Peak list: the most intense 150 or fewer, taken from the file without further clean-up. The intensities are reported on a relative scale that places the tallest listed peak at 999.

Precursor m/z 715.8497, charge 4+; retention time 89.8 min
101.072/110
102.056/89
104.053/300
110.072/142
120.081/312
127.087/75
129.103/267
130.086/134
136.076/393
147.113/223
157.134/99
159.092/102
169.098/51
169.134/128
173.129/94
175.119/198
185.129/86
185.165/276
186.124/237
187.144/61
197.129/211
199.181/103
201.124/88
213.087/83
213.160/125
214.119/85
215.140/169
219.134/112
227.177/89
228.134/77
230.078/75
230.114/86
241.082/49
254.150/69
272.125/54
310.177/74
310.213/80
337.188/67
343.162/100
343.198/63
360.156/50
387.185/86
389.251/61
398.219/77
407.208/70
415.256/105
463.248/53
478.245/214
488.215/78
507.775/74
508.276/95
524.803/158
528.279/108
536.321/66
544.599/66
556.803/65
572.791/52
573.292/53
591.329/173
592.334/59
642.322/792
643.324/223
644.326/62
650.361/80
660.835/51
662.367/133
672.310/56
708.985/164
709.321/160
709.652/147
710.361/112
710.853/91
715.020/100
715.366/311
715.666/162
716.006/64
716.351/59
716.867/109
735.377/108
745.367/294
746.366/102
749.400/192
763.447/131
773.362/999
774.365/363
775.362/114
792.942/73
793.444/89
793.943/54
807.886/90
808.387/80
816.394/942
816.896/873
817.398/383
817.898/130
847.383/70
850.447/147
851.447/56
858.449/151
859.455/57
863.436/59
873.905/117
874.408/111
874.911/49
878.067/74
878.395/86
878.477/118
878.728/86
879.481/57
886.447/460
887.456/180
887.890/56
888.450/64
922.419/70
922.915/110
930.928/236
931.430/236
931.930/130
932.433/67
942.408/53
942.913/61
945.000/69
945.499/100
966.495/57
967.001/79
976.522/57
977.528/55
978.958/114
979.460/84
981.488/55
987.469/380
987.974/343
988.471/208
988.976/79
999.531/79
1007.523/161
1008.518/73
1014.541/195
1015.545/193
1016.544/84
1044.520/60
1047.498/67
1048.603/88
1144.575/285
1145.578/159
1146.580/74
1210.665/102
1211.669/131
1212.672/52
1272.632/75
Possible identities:
* REIENMILNDPDFQHEDLNFLTR with an M+1 precursor (confidence 90%)
Chemical formula: C124H191N35O41S; Calculated monoisotopic mass: 2858.3657 Da; Bonds covered: 17 of 22; Species: Homo sapiens; Neutral mass: 2859.370 Da (M+1 peak); Stretches of unproven order: R1-E4, P11-D12, L21-T22
Ions assigned: 101.072 -> immonium Q, 102.056 -> immonium E, 104.053 -> immonium M, 110.072 -> immonium H, 120.081 -> immonium F, 175.119 -> y1, 186.124 -> y3-H2O++, 187.144 -> int(LT-CO), 197.129 -> int(LT-H2O), 199.181 -> int(IL-CO), 213.087 -> int(DP), 215.140 -> int(LT), 227.177 -> int(IL), 228.134 -> int(LN), 230.078 -> int(ND), 343.162 -> int(LND), 360.156 -> int(PDF), 387.185 -> b6++, 389.251 -> y3, 488.215 -> int(IENM), 528.279 -> b4, 536.321 -> y4, 544.599 -> y13+++, 572.791 -> y9++, 573.292 -> y9++ 13C, 642.322 -> b5, 643.324 -> b5 13C, 644.326 -> b5 13C2, 650.361 -> y5, 710.361 -> y11++, 745.367 -> a6, 746.366 -> a6 13C, 763.447 -> y6, 773.362 -> b6, 774.365 -> b6 13C, 775.362 -> b6 13C2, 807.886 -> y13-NH3++, 808.387 -> y13-NH3++ 13C, 816.394 -> y13++, 816.896 -> y13++ 13C, 817.398 -> y13++ 13C2, 817.898 -> y13++ 13C3, 858.449 -> a7, 859.455 -> a7 13C, 873.905 -> y14++, 874.408 -> y14++ 13C, 874.911 -> y14++ 13C2, 878.477 -> y7, 879.481 -> y7 13C, 886.447 -> b7, 887.456 -> b7 13C, 922.419 -> y15-NH3++, 922.915 -> y15-NH3++ 13C, 930.928 -> y15++, 931.430 -> y15++ 13C, 931.930 -> y15++ 13C2, 932.433 -> y15++ 13C3, 978.958 -> y16-NH3++, 979.460 -> y16-NH3++ 13C, 987.469 -> y16++, 987.974 -> y16++ 13C, 988.471 -> y16++ 13C2, 988.976 -> y16++ 13C3, 999.531 -> b8, 1007.523 -> y8, 1008.518 -> y8 13C, 1144.575 -> y9, 1145.578 -> y9 13C, 1146.580 -> y9 13C2, 1272.632 -> y10

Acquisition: This sample is of Homo sapiens origin. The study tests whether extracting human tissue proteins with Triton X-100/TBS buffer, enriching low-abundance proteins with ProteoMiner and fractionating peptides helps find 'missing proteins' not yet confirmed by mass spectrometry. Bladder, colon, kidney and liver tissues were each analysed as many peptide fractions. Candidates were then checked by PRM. Protease: trypsin. Ions fragmented via HCD.